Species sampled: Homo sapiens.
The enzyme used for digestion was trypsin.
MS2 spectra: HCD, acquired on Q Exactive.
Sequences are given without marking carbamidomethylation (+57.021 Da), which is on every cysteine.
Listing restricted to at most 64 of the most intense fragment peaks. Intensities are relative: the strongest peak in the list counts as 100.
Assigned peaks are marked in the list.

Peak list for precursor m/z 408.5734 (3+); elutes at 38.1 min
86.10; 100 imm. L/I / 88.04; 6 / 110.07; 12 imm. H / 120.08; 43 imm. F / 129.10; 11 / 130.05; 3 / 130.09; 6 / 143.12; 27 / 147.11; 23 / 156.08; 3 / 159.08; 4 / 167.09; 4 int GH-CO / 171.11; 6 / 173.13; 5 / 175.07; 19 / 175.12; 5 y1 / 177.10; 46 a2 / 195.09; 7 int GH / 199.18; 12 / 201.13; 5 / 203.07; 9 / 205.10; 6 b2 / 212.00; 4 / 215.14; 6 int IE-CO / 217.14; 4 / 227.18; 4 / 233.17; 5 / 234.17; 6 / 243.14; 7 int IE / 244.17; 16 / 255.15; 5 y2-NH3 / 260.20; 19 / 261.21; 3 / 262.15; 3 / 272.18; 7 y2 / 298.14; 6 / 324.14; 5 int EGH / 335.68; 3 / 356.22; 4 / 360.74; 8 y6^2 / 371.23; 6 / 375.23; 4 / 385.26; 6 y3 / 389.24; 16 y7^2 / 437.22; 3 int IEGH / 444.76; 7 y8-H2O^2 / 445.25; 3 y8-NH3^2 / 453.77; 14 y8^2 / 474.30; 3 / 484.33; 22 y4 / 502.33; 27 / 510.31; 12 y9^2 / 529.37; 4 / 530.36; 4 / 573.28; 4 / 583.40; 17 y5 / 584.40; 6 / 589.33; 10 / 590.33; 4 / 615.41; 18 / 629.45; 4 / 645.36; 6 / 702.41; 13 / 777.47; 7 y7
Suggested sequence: GFIEGHVVIPR, firm
Modifications: none
Formula: C57H90N16O14
Calculated monoisotopic mass: 1222.6822 Da
Bond coverage: 9 of 10
Observed mass: 1222.698 Da
Termini: one end was not made by the enzyme